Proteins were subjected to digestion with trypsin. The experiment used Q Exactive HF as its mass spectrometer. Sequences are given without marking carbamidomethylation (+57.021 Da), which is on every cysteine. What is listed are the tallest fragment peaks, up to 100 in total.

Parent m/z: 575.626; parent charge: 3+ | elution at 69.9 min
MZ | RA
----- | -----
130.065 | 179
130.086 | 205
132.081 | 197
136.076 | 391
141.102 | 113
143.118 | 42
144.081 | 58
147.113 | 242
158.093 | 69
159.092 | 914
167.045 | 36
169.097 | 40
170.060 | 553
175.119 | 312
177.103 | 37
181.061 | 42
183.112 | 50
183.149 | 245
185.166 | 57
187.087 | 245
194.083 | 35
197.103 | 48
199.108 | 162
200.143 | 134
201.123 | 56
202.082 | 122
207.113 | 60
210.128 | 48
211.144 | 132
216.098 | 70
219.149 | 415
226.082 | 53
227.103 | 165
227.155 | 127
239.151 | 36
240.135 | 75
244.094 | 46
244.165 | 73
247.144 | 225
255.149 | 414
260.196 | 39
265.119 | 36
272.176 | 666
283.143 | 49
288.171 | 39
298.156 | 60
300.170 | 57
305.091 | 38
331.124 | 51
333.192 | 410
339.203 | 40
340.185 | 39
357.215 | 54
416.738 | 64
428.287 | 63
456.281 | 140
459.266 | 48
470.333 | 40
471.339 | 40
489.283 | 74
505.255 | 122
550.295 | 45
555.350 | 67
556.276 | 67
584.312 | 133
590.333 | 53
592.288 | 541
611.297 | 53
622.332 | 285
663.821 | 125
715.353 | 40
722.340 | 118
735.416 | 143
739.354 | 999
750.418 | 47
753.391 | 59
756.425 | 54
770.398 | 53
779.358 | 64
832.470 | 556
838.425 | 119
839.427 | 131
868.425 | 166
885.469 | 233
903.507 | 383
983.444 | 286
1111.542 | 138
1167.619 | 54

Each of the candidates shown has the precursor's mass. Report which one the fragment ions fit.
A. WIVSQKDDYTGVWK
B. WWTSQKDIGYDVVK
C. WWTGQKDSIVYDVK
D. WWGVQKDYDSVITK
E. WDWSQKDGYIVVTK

Candidate A: WIVSQKDDYTGVWK.

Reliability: 99%
Labelled peaks:
130.086	y1-NH3
136.076	imm Y
147.113	y1
159.092	imm W
272.176	a2
300.170	b2
333.192	y2
489.283	y4
556.276	y9^2+
590.333	y5
611.297	y10-H2O^2+
663.821	y11^2+
753.391	y6
868.425	y7
983.444	y8
1111.542	y9